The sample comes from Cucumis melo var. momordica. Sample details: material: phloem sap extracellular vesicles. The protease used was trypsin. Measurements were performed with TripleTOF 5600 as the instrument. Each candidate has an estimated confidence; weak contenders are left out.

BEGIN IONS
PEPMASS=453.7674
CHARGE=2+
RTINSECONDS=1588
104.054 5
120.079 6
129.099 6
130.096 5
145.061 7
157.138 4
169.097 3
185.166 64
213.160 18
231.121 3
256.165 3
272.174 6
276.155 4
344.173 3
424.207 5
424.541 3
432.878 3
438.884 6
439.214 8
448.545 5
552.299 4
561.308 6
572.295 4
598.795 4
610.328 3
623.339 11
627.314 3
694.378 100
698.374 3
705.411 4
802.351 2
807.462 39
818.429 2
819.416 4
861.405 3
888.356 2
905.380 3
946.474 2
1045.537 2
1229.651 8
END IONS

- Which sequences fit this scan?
  VLAALYEK
Conf.: high
Lower-ranked matches: none found

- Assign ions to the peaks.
  185.166 → a2
213.160 → b2
256.165 → int(LAA)
276.155 → y2
439.214 → y3
552.299 → y4
623.339 → y5
694.378 → y6
807.462 → y7

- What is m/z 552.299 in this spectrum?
  m/z 552.299, ion y4, the last 4 residues (LYEK), charge 1+.

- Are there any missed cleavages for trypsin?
  Missed cleavages: none.